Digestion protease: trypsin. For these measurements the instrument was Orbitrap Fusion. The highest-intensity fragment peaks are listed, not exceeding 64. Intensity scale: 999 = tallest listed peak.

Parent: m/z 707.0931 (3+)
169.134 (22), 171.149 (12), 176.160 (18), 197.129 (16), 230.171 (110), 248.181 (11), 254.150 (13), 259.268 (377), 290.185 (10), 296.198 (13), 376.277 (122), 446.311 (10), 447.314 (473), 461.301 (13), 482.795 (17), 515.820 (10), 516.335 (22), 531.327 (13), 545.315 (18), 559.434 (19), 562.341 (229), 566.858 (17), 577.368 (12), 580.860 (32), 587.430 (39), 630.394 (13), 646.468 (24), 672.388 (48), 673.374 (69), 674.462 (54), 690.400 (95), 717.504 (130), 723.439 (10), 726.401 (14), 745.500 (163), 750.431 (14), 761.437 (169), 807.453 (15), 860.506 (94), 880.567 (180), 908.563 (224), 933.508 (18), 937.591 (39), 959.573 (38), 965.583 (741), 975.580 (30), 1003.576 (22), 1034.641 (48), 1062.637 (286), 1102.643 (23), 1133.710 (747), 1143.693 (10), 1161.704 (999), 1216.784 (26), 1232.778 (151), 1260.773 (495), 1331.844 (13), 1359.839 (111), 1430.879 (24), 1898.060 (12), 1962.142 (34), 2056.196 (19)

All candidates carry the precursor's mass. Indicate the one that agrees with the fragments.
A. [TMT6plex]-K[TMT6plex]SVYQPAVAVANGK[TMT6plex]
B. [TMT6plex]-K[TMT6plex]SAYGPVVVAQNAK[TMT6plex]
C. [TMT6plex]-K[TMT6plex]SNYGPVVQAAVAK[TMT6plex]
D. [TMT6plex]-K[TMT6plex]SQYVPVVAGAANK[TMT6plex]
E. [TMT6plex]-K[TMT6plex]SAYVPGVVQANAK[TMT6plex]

B: [TMT6plex]-K[TMT6plex]SAYGPVVVAQNAK[TMT6plex]. Series b and y, matched ions: 4 for A, 12 for B, 4 for C, 8 for D and 9 for E.

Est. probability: 90%
Peaks accounted for:
1161.704: b7
1133.710: a7
965.583: b5
1260.773: b8
447.314: y2
1062.637: b6
908.563: b4
880.567: a4
745.500: b3
1232.778: a8
717.504: a3
376.277: y1
1359.839: b9
230.171: intact tag
674.462: b2
672.388: y4-17
1034.641: a6
587.430: b1
937.591: a5
646.468: a2
1430.879: b10
169.134: int PV-28
559.434: a1
197.129: int PV
296.198: int PVV
254.150: int GPV
1331.844: a9
1143.693: b7-18